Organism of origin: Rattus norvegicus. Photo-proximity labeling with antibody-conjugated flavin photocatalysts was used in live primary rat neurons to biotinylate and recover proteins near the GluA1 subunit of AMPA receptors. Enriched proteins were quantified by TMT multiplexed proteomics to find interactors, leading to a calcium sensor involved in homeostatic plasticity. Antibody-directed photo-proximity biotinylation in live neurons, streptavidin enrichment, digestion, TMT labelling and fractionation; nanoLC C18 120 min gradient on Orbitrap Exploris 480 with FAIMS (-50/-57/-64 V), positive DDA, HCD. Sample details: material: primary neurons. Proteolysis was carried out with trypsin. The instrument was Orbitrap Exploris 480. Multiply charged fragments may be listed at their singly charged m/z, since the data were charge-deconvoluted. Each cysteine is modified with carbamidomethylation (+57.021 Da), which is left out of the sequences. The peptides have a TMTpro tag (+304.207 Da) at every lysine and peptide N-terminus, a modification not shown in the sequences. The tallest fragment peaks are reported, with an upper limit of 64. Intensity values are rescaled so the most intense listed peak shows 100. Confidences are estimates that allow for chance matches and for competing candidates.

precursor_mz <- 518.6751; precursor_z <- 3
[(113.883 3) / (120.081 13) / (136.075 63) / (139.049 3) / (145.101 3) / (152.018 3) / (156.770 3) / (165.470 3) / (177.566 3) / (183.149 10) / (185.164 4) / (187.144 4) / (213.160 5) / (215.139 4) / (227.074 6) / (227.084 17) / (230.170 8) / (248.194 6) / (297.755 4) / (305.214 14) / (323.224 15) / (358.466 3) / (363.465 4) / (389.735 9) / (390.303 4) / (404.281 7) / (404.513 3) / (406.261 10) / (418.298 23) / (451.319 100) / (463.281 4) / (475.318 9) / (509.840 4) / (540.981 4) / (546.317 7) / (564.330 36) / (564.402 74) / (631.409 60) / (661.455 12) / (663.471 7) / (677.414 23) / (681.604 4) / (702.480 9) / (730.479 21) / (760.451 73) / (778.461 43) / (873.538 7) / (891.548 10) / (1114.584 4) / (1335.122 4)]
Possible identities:
1. GTTITLVLK | 98%
PTMs: only the fixed ones; Molecular formula: C59[13C]14H130N12[15N]4O19; Explained intensity: 54%; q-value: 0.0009; Protein match: Endoplasmin (Hsp90b1, Q66HD0); Protein positions: 244-252; Species: Rattus norvegicus; Neutral mass: 1553.003 Da; Stretches of unproven order: G1-T2
Assignments: 185.164 -> internal LV-CO | 187.144 -> internal TI-CO | 213.160 -> internal LV | 215.139 -> internal TI | 305.214 -> cleaved tag | 451.319 -> y1 | 463.281 -> b2 | 546.317 -> b3-H2O | 564.330 -> b3 | 564.402 -> y2 | 663.471 -> y3 | 677.414 -> b4 | 760.451 -> b5-H2O | 778.461 -> b5 | 873.538 -> b6-H2O | 891.548 -> b6